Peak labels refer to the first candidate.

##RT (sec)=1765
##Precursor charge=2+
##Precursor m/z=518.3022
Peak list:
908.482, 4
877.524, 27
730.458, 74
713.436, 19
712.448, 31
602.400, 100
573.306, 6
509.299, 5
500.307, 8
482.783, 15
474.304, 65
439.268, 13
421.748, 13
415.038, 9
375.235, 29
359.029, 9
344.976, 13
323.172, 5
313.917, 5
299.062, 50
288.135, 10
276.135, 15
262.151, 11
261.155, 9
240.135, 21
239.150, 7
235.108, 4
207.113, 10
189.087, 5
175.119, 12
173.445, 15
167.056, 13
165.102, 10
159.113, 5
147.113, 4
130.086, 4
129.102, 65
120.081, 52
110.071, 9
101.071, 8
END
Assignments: 101.07: Imm-Q, 120.08: Imm-F, 175.12: y1, 207.11: SF-CO internal, 235.11: SF internal, 262.15: y2, 276.14: FQ internal, 288.14: b3-H2O, 375.24: y3, 439.27: y7++, 474.30: y4, 482.78: y8++, 509.30: p-H2O++, 602.40: y5, 712.45: y6-H2O, 713.44: y6-NH3, 730.46: y6, 877.52: y7
Sequences that fit:
1) ASFQKVISR (prob. 99%)
Modified residues: none
Chemical formula: C46H78N14O13
Mass error: +2.5 ppm
Intensity explained: 64%
Bonds covered: 8 of 8
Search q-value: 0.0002
Protein: Zinc finger protein 267 (ZNF267, Q14586)
Residues: 93-101
Protein's organism: Homo sapiens
Neutral mass: 1034.590 Da
Order not shown by the fragments: none

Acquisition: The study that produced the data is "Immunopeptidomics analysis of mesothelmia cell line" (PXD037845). This sample is of Homo sapiens origin. Protease: none. Recorded on Orbitrap Fusion.